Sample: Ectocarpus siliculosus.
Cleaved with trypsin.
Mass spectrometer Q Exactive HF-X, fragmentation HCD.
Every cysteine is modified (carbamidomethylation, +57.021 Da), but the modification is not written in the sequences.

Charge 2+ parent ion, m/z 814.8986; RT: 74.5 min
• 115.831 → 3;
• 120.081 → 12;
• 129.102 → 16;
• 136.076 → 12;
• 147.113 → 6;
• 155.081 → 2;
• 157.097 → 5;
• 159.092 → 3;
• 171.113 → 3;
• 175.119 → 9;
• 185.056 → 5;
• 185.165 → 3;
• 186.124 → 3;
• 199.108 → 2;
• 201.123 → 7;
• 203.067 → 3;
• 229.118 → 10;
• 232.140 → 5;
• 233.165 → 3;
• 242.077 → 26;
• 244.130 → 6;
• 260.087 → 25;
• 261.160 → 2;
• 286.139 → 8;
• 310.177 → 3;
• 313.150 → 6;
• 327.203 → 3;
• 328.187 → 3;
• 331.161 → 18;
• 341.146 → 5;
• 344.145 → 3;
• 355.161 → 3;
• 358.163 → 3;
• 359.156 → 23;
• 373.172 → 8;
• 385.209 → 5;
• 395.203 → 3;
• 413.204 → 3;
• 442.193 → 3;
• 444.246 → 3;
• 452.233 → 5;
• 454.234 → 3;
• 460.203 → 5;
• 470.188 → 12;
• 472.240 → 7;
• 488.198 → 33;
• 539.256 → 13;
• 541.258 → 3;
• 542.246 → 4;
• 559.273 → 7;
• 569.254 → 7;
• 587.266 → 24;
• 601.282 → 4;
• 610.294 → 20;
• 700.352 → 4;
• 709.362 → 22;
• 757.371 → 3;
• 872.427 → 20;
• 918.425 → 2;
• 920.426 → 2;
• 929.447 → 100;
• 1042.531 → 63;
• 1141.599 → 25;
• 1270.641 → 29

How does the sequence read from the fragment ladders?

Precursor neutral mass is 1627.783 Da (m/z 814.8986, charge state 2+).

y ladder (C-terminus first), start = water + proton (19.018):
y1 175.119: +156.101 = R
y2 232.140: +57.021 = G
y3 395.203: +163.063 = Y
y5 539.256: +144.053 = a gap that could be G + S
y6 610.294: +71.038 = A
y7 709.362: +99.068 = V
y8 872.427: +163.065 = Y
y9 929.447: +57.020 = G
y10 1042.531: +113.084 = L/I
y11 1141.599: +99.068 = V
y12 1270.641: +129.042 = E
Beyond the last y ion, up to the whole peptide (MH+): 358.15 = residues left unassigned

b fragments, read from the N-terminus, starting with one proton (1.007):
b2 203.067: +202.060 = a gap that could be A + M, or D + S
b3 260.087: +57.020 = G
b4 359.156: +99.069 = V
b5 488.198: +129.042 = E
b6 587.266: +99.068 = V
b7 700.352: +113.086 = L/I
b8 757.371: +57.019 = G

These singly charged ions give only part of the sequence: [gap 202.060]GVEVLGYVA[gap 144.053]YGR. Leu and Ile weigh the same, so both are written L.

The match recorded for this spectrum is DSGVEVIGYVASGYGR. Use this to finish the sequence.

The gap of 202.060 is DS, calculated 202.059.
The gap of 144.053 is SG, calculated 144.053.
The whole peptide comes to 1627.784 Da, against 1627.783 measured.

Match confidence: confident, 99%
Interpreted peaks: y1 = 175.12; y2 = 232.14; y3 = 395.20; y5 = 539.26; y6 = 610.29; y7 = 709.36; y8 = 872.43; y9 = 929.45; y10 = 1042.53; y11 = 1141.60; y12 = 1270.64; b2 = 203.07; b3 = 260.09; b4 = 359.16; b5 = 488.20; b6 = 587.27; b7 = 700.35; b8 = 757.37; b2-H2O = 185.06; b3-H2O = 242.08; b4-H2O = 341.15; b5-H2O = 470.19; b6-H2O = 569.25; a4 = 331.16; a5 = 460.20; a6 = 559.27; internal GV-CO = 129.10; internal GV = 157.10; internal IG = 171.11; internal VE-CO = 201.12; internal VE = 229.12; internal SGV = 244.13; internal GVE = 286.14; internal VEV-H2O = 310.18; internal VEV = 328.19; internal SGVE = 373.17; internal GVEV = 385.21; imm Y = 136.08